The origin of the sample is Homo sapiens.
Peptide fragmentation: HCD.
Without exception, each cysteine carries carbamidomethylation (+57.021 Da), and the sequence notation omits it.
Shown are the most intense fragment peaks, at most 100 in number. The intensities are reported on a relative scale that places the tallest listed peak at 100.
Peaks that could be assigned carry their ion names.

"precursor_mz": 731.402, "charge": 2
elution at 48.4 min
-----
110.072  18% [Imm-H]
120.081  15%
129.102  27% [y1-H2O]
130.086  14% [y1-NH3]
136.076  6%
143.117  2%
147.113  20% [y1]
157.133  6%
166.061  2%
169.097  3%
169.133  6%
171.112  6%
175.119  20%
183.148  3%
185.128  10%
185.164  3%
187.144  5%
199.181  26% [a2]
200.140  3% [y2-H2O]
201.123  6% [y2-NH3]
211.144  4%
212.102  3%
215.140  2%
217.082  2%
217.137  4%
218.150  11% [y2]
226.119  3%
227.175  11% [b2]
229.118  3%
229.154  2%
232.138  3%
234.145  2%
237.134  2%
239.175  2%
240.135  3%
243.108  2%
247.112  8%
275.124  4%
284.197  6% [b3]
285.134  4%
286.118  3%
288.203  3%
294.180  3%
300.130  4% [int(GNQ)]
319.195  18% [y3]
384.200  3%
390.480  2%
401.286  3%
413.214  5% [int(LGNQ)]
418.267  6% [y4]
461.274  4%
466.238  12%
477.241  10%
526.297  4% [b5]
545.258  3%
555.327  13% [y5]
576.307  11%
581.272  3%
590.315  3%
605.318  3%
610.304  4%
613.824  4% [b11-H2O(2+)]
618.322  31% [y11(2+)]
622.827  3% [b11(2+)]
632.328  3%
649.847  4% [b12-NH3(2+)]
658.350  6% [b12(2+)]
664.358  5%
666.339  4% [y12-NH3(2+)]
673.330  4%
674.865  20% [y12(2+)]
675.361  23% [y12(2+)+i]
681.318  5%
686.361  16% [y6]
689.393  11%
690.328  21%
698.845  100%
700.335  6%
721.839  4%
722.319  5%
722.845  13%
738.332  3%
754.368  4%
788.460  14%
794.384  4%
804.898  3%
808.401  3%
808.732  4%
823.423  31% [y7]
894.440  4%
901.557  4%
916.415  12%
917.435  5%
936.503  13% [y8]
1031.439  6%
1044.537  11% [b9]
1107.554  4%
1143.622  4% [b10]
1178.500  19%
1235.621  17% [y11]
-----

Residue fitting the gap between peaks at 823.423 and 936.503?
The gap amounts to 113.080; the matching residue is leucine or isoleucine (L/I) at residue mass 113.084.

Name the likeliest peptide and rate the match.
ILGNQIHMHVTAK
Probability: 99%